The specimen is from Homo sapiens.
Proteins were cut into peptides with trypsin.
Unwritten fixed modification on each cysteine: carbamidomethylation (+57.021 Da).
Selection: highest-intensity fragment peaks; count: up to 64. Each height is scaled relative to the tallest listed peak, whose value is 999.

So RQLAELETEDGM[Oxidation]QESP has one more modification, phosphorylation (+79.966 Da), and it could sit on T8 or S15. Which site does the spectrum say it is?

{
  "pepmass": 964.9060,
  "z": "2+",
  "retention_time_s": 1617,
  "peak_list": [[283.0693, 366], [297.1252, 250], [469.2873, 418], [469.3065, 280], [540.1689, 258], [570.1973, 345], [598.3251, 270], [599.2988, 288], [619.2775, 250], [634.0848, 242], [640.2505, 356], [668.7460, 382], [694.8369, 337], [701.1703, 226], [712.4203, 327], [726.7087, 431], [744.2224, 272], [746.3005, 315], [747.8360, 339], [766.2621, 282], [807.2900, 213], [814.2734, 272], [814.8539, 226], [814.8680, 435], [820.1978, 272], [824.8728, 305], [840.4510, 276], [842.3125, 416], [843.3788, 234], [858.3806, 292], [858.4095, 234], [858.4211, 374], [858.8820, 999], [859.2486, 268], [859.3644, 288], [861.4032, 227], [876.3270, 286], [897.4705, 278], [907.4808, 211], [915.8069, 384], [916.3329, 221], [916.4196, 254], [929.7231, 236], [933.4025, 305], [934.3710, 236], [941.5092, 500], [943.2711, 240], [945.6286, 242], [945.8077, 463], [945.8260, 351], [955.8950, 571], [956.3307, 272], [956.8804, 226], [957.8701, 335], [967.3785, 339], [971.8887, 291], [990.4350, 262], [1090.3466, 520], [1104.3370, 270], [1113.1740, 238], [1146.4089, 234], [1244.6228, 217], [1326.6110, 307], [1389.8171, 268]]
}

Take y2 at 283.0693, y6 at 744.2224 and b8 at 941.5092: this evidence fits S15 and not T8. Assigned site S15: RQLAELETEDGM[Oxidation]QES[Phospho]P.

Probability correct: 0.95
Not ruled out: RQLAELET[Phospho]EDGM[Oxidation]QESP (0.05)
Peak annotations, taking the likeliest candidate:
mz,ion
283.07,y2
540.17,y4
744.22,y6
859.25,y7
469.29,b4
598.33,b5
840.45,b7
941.51,b8
814.87,b14-H2O^2
858.38,b15-H3PO4^2
955.90,precursor-H2O^2